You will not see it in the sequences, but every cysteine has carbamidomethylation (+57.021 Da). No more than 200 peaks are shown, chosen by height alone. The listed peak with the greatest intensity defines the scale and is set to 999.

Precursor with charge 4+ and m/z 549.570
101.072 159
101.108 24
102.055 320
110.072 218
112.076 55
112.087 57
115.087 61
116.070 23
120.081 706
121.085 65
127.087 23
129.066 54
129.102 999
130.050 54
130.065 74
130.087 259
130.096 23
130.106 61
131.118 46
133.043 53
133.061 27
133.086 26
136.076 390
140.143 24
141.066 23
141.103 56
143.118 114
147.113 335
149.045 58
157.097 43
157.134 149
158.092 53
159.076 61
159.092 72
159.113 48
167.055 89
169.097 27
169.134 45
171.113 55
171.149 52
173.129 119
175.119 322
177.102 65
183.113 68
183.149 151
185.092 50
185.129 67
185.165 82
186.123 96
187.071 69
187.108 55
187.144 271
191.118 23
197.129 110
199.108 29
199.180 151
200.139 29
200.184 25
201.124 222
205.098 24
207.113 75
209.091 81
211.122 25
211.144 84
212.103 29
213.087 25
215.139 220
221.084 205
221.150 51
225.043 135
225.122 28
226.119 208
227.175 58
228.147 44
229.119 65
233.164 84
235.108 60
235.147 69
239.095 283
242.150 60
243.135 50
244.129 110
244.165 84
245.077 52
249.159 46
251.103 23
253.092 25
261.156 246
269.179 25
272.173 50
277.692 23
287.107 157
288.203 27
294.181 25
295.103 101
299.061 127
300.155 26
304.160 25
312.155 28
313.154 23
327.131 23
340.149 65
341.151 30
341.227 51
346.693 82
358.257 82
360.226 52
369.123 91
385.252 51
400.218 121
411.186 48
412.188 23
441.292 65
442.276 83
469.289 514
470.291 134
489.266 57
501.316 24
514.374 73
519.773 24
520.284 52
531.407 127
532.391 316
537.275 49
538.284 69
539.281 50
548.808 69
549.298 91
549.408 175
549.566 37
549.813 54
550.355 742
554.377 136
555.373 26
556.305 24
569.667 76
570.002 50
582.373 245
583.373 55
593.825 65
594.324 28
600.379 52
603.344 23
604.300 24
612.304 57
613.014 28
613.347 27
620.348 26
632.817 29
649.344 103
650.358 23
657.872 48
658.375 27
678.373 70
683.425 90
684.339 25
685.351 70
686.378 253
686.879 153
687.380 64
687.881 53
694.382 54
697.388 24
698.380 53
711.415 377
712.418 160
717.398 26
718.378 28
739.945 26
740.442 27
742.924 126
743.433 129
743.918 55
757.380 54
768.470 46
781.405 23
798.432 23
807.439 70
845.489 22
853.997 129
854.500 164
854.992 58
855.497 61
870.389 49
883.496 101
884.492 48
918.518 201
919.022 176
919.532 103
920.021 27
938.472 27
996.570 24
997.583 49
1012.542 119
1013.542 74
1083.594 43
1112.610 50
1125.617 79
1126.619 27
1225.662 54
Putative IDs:
1) ARLQIEIGKLRAELDEVNK [99%]
Elemental formula: C95H167N29O30; Calculated mass: 2194.2434 Da; Bond coverage: 14 of 18
Annotated peaks:
ion	m/z
imm(Q)	101.072
imm(K)	101.108
imm(E)	102.055
imm(R-NH3)	112.087
y1-H2O	129.102
y1-NH3	130.087
y1	147.113
b2-NH3	211.122
b2	228.147
b4^2	235.147
y2-NH3	244.129
y2	261.156
internal EIG	300.155
b3	341.227
y3	360.226
a4	441.292
b4	469.289
b4 13C	470.291
y4	489.266
p^4	549.566
p^4 13C	549.813
a5	554.377
b15^3	569.667
b15^3 13C	570.002
b5	582.373
b5 13C	583.373
y10^2	593.825
y10^2 13C	594.324
y5	604.300
y11^2	657.872
y11^2 13C	658.375
y12^2	686.378
y12^2 13C	686.879
y12^2 13C2	687.380
y12^2 13C3	687.881
b6-NH3	694.382
b6	711.415
b6 13C	712.418
b13^2	739.945
b13^2 13C	740.442
y13^2	742.924
y13^2 13C	743.433
y14-H2O^2	798.432
y14^2	807.439
b15-NH3^2	845.489
b15^2	853.997
b15^2 13C	854.500
b16^2	918.518
b16^2 13C	919.022

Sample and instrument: The sample material stems from Homo sapiens. Digest: trypsin. Spectra were acquired by HCD fragmentation.